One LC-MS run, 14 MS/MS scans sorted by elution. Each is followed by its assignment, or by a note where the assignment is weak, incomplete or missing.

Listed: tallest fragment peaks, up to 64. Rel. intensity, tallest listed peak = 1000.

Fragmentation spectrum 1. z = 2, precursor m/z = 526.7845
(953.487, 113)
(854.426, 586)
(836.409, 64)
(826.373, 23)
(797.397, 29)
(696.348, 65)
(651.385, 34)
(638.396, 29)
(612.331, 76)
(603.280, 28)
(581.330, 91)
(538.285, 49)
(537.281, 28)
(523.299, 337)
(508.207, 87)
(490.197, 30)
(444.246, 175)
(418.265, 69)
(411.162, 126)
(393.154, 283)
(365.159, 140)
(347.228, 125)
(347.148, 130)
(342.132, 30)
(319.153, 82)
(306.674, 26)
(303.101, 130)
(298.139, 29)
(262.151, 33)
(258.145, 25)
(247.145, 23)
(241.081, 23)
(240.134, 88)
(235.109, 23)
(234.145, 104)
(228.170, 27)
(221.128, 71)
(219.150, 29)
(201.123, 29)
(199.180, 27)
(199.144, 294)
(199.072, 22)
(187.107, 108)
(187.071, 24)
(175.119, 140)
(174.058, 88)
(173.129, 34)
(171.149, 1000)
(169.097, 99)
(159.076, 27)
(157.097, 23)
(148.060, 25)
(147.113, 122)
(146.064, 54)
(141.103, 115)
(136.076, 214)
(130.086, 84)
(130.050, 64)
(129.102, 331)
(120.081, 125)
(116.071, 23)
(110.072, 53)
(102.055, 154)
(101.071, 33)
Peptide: VVGTDYALSK
ID confidence: very strong, 99%
Fragment assignments:
| m/z | ion |
|---|---|
| 129.102 | y1-H2O |
| 130.086 | y1-NH3 |
| 136.076 | Y immonium |
| 147.113 | y1 |
| 157.097 | int VG |
| 159.076 | int GT |
| 171.149 | a2 |
| 173.129 | int LS-CO |
| 199.144 | b2 |
| 201.123 | int LS |
| 228.170 | a3 |
| 234.145 | y2 |
| 235.109 | int YA |
| 240.134 | int VGT-H2O |
| 258.145 | int VGT |
| 347.228 | y3 |
| 418.265 | y4 |
| 581.330 | y5 |
| 696.348 | y6 |
| 797.397 | y7 |
| 836.409 | y8-H2O |
| 854.426 | y8 |
| 953.487 | y9 |

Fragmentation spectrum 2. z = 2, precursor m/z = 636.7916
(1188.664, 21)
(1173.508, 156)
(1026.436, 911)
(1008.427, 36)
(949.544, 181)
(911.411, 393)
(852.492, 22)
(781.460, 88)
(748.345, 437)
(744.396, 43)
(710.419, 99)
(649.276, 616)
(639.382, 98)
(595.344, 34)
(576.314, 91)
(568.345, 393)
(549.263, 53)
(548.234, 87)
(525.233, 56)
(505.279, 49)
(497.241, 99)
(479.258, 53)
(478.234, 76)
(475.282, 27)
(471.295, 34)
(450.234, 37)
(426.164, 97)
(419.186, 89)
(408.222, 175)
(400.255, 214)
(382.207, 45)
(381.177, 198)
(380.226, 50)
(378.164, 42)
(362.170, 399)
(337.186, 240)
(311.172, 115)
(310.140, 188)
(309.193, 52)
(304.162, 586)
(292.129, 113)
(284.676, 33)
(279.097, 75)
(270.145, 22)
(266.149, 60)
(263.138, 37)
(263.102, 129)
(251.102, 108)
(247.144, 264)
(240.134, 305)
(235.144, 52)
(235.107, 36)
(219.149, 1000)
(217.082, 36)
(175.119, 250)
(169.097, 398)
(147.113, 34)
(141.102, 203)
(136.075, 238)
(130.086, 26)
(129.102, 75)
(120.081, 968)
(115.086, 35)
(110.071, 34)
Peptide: VFDYVSE[Methyl]DER
ID confidence: moderate, 65%
Other contenders: other [very weak, 35%]
Fragment assignments:
| m/z | ion |
|---|---|
| 120.081 | F immonium |
| 136.075 | Y immonium |
| 175.119 | y1 |
| 219.149 | a2 |
| 235.107 | int FD-CO |
| 235.144 | int YV-CO |
| 247.144 | b2 |
| 251.102 | int DY-CO |
| 263.102 | int FD |
| 263.138 | int YV |
| 279.097 | int DY |
| 304.162 | y2 |
| 362.170 | b3 |
| 378.164 | int DYV |
| 419.186 | y3 |
| 426.164 | int FDY |
| 497.241 | a4 |
| 525.233 | b4 |
| 649.276 | y5 |
| 748.345 | y6 |
| 911.411 | y7 |
| 1008.427 | y8-H2O |
| 1026.436 | y8 |
| 1173.508 | y9 |

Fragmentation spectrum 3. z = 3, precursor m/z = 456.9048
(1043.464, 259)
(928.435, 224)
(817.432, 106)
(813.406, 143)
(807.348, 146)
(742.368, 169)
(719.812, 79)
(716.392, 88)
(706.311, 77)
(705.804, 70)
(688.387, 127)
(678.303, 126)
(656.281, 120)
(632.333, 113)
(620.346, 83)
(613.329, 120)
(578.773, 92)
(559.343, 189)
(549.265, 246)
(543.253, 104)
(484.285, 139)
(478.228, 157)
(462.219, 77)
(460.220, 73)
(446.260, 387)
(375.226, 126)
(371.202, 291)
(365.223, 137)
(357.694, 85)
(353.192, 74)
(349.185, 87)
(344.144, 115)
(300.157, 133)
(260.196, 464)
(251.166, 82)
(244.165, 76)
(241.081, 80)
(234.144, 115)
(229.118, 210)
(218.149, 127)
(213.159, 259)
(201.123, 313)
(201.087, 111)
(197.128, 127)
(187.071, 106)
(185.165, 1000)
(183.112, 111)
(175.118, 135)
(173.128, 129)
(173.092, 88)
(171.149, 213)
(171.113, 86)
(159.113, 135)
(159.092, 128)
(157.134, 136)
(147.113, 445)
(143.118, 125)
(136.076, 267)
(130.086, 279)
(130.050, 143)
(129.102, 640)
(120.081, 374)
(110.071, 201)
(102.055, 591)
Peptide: KGYEAEEIADLK as its M+3 isotope
ID confidence: very strong, 99%
Fragment assignments:
| m/z | ion |
|---|---|
| 102.055 | E immonium |
| 129.102 | y1-H2O |
| 130.086 | y1-NH3 |
| 136.076 | Y immonium |
| 147.113 | y1 |
| 260.196 | y2 |
| 300.157 | int IAD |
| 349.185 | b3 |
| 375.226 | y3 |
| 446.260 | y4 |
| 460.220 | b4-H2O |
| 478.228 | b4 |
| 549.265 | b5 |
| 559.343 | y5 |
| 678.303 | b6 |
| 688.387 | y6 |
| 807.348 | b7 |
| 817.432 | y7 |

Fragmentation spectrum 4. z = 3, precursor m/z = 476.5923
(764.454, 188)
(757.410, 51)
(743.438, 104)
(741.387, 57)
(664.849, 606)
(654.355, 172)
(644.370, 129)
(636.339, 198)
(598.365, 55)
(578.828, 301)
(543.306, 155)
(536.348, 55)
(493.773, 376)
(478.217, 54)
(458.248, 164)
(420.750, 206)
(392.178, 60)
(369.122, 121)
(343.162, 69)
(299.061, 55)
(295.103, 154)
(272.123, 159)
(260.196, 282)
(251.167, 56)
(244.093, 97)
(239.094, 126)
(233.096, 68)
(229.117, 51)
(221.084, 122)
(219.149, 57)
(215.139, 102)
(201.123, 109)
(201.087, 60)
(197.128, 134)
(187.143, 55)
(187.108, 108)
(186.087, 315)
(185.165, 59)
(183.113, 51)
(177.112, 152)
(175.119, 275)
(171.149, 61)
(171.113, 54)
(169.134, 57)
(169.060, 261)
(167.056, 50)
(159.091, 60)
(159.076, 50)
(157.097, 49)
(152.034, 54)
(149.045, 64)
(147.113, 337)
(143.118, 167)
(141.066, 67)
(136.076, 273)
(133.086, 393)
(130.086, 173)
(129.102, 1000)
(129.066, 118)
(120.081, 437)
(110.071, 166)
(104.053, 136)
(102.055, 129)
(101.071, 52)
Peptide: VGDAVGAEVD[Methyl]AVRR
ID confidence: weak, 55%
Other contenders: VGDAVGAE[Methyl]VDAVRR [very weak, 25%]; other [very weak, 20%]
These differ only in where the modification sits.
Fragment assignments for the leading candidate:
| m/z | ion |
|---|---|
| 102.055 | E immonium |
| 129.102 | a2 |
| 157.097 | b2 |
| 175.119 | y1 |
| 244.093 | int GDA |
| 251.167 | y4^2 |
| 272.123 | b3 |
| 343.162 | b4 |
| 493.773 | y9^2 |
| 543.306 | y10^2 |
| 578.828 | y11^2 |
| 636.339 | y12^2 |
| 664.849 | y13^2 |

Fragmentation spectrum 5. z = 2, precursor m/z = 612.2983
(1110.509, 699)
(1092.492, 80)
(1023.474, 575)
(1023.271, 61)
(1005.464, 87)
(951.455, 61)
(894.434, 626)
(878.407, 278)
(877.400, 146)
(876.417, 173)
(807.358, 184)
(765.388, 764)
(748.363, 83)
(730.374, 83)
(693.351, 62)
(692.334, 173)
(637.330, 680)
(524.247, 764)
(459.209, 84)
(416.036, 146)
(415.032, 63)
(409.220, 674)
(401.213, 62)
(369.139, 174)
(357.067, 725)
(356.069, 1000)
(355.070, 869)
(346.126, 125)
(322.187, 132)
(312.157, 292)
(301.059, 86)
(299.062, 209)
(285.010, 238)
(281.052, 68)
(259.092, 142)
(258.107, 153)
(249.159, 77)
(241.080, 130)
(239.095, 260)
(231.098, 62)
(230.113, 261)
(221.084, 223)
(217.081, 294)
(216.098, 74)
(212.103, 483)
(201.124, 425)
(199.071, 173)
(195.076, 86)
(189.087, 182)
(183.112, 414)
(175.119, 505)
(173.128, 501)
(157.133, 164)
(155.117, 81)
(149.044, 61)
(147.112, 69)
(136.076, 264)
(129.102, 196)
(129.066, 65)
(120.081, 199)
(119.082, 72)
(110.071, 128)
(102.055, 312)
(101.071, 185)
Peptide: unknown

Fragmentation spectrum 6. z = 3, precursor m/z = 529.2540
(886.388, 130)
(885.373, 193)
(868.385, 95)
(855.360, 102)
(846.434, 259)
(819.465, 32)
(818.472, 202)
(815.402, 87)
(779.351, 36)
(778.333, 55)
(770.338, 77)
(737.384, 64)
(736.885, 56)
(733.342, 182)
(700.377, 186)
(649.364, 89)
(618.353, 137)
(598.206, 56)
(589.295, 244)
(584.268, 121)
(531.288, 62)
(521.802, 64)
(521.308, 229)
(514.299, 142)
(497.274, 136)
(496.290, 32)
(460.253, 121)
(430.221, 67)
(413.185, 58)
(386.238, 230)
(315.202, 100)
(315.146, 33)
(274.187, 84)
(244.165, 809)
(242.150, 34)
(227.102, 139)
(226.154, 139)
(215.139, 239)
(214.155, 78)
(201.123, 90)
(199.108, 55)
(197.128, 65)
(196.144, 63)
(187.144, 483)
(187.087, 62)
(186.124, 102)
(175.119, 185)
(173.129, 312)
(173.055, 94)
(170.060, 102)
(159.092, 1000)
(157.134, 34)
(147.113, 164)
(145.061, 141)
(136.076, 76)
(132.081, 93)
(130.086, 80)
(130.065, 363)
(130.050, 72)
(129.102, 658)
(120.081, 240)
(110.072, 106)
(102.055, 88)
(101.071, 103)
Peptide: DGGKPEWDWQAAPK as its M+1 isotope
ID confidence: very strong, 99%
Fragment assignments:
| m/z | ion |
|---|---|
| 101.071 | Q immonium |
| 102.055 | E immonium |
| 129.102 | y1-H2O |
| 130.086 | y1-NH3 |
| 145.061 | a2 |
| 147.113 | y1 |
| 159.092 | W immonium |
| 173.055 | b2 |
| 226.154 | y2-H2O |
| 244.165 | y2 |
| 315.202 | y3 |
| 386.238 | y4 |
| 497.274 | y5-NH3 |
| 514.299 | y5 |
| 584.268 | b6 |
| 700.377 | y6 |
| 770.338 | b7 |
| 815.402 | y7 |
| 885.373 | b8 |

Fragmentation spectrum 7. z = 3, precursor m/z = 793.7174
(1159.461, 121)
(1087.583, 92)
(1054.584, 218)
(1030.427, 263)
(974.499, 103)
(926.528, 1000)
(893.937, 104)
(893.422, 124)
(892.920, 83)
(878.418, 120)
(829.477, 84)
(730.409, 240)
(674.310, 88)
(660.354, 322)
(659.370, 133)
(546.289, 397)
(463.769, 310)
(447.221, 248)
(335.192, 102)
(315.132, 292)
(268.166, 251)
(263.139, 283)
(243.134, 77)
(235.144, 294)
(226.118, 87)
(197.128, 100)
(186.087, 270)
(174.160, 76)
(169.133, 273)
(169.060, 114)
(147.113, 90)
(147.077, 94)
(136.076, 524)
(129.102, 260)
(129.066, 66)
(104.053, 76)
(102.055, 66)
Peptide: VYTDAAAMEQDGAGAPVAIVGENK as its M+2 isotope
ID confidence: strong, 90%
Fragment assignments:
| m/z | ion |
|---|---|
| 102.055 | E immonium |
| 104.053 | M immonium |
| 129.066 | int GA |
| 129.102 | y1-H2O |
| 136.076 | Y immonium |
| 147.113 | y1 |
| 169.133 | int PV-CO |
| 186.087 | int GAG |
| 197.128 | int PV |
| 226.118 | int GAP |
| 235.144 | a2 |
| 263.139 | b2 |
| 268.166 | int APV |
| 447.221 | y4 |
| 463.769 | y9^2 |
| 546.289 | y5 |
| 659.370 | y6 |
| 674.310 | b7-H2O |
| 730.409 | y7 |
| 829.477 | y8 |
| 926.528 | y9 |
| 1054.584 | y11 |

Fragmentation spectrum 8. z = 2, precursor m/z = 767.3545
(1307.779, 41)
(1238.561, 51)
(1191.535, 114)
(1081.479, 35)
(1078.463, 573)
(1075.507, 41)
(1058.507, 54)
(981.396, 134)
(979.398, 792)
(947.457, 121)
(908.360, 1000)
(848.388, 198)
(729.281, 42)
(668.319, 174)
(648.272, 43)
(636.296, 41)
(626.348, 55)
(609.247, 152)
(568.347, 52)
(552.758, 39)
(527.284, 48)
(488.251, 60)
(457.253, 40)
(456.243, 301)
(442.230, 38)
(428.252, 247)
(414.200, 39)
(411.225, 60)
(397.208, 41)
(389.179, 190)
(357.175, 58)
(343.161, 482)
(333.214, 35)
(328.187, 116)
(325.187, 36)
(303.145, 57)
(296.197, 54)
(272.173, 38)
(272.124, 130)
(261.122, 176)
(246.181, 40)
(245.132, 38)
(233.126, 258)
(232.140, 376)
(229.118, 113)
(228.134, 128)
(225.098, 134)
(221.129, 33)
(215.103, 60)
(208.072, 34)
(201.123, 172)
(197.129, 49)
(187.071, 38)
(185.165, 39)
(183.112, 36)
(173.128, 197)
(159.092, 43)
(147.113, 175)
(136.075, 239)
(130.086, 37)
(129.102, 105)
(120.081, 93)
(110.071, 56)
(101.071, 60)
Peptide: AGVDIVAPSDMMDGR
ID confidence: very strong, 99%
Fragment assignments:
| m/z | ion |
|---|---|
| 101.071 | a2 |
| 201.123 | int DI-CO |
| 215.103 | int VD |
| 228.134 | b3 |
| 229.118 | int DI |
| 232.140 | y2 |
| 272.124 | int GVD |
| 328.187 | int VDI |
| 343.161 | b4 |
| 428.252 | a5 |
| 456.243 | b5 |
| 609.247 | y5 |
| 626.348 | b7 |
| 908.360 | y8 |
| 979.398 | y9 |
| 1078.463 | y10 |
| 1191.535 | y11 |

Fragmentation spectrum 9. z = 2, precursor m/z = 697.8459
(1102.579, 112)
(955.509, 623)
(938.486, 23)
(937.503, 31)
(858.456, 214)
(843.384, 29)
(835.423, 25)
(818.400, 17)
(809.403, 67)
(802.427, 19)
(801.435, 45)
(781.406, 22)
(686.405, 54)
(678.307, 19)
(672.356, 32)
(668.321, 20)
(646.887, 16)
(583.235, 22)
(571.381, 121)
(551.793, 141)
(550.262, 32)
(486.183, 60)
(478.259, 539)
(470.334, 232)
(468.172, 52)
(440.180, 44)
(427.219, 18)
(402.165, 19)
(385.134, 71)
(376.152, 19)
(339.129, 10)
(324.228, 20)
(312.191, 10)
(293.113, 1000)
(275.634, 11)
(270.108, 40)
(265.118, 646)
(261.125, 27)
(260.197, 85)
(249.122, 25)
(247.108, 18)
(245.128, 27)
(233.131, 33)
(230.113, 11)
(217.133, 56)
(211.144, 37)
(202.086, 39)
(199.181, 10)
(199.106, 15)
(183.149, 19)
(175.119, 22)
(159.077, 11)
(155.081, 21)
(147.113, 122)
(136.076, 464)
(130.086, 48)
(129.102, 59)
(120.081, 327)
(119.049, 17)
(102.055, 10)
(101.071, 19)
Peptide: unassigned

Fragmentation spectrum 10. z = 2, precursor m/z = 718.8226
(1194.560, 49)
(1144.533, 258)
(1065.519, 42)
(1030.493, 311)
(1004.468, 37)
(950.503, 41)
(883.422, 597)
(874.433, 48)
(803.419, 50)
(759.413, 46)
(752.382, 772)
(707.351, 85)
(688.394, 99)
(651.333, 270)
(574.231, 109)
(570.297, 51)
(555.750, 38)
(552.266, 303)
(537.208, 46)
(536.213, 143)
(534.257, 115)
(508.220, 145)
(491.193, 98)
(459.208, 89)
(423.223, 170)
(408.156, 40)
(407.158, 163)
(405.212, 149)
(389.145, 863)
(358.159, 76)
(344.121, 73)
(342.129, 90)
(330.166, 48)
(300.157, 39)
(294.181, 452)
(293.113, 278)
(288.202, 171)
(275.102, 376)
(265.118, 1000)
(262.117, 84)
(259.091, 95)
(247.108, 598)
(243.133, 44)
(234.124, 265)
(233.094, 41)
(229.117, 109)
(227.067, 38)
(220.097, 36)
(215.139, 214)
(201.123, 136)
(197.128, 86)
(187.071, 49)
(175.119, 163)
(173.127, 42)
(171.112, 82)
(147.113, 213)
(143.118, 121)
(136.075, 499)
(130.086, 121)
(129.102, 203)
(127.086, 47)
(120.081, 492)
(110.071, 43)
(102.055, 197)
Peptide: no peptide assigned

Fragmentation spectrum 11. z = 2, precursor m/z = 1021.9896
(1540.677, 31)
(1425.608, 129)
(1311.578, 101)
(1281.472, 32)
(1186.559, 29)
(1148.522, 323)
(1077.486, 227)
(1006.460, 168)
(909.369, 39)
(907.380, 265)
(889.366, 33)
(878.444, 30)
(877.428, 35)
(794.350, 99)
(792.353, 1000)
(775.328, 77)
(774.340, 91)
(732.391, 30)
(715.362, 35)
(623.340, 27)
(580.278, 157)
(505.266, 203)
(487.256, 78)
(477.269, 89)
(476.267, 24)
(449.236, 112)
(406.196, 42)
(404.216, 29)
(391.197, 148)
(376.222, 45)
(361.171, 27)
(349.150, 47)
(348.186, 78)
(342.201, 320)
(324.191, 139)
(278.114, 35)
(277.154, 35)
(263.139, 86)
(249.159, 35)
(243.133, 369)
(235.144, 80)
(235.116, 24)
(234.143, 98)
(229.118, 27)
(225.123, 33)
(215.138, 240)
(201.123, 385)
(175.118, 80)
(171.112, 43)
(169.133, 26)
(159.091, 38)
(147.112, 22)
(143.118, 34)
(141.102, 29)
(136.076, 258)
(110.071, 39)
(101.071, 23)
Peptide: unassigned

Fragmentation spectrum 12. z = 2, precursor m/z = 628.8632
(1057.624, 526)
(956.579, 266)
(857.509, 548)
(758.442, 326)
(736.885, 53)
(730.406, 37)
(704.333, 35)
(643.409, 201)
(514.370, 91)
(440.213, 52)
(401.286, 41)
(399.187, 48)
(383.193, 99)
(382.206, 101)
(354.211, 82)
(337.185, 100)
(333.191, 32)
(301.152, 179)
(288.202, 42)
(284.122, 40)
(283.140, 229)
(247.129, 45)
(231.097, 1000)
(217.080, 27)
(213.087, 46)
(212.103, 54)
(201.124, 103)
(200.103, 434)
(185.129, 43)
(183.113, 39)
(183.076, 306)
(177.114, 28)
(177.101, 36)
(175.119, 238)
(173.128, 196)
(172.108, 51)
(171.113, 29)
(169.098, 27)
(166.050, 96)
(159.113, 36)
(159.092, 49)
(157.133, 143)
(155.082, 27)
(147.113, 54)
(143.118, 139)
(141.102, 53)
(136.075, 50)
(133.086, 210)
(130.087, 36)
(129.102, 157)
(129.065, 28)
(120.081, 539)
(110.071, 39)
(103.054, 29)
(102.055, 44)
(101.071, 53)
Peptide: AQTVVDELLIR
ID confidence: very strong, 99%
Fragment assignments:
| m/z | ion |
|---|---|
| 101.071 | Q immonium |
| 102.055 | E immonium |
| 172.108 | a2 |
| 173.128 | int TV-CO |
| 175.119 | y1 |
| 183.076 | b2-NH3 |
| 183.113 | int TV-H2O |
| 200.103 | b2 |
| 201.124 | int TV |
| 283.140 | b3-H2O |
| 284.122 | b3-NH3 |
| 288.202 | y2 |
| 301.152 | b3 |
| 382.206 | b4-H2O |
| 383.193 | b4-NH3 |
| 401.286 | y3 |
| 514.370 | y4 |
| 643.409 | y5 |
| 758.442 | y6 |
| 857.509 | y7 |
| 956.579 | y8 |
| 1057.624 | y9 |

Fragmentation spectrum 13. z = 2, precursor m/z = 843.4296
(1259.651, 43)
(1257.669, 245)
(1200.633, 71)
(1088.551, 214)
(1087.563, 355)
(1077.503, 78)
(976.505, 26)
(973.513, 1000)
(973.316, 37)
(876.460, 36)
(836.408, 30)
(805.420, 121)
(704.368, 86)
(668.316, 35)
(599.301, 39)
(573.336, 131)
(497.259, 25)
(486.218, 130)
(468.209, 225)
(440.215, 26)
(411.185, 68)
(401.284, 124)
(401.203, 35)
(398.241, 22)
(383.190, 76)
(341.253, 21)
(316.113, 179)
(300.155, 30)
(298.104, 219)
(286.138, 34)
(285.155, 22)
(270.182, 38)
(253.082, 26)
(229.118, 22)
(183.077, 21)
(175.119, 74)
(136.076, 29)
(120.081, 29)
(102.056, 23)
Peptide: unassigned

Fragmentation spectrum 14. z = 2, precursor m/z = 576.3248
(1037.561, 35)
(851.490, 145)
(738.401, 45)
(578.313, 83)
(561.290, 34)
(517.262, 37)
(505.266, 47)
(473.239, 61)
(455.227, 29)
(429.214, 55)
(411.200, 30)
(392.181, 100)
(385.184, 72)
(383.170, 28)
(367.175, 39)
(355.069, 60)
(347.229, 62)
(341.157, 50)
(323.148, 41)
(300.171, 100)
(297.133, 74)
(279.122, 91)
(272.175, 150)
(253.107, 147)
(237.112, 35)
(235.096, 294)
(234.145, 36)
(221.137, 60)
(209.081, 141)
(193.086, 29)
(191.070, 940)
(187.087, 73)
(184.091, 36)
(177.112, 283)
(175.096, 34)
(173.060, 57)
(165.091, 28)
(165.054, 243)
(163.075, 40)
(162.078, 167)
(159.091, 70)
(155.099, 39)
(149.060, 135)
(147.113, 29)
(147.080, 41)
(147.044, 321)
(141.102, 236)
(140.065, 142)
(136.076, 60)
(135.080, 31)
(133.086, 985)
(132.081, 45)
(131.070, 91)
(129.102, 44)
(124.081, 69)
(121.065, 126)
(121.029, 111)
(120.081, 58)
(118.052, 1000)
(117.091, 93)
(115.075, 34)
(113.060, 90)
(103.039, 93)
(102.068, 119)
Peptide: LWLDYILSK as its M+1 isotope
ID confidence: moderate, 75%
Other contenders: other [very weak, 25%]
Fragment assignments:
| m/z | ion |
|---|---|
| 129.102 | y1-H2O |
| 136.076 | Y immonium |
| 147.113 | y1 |
| 159.091 | W immonium |
| 234.145 | y2 |
| 272.175 | a2 |
| 300.171 | b2 |
| 347.229 | y3 |
| 738.401 | y6 |
| 851.490 | y7 |
| 1037.561 | y8 |

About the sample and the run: Enzymatic digestion was performed using trypsin. Fragmentation was carried out by HCD, with Q Exactive HF as the instrument.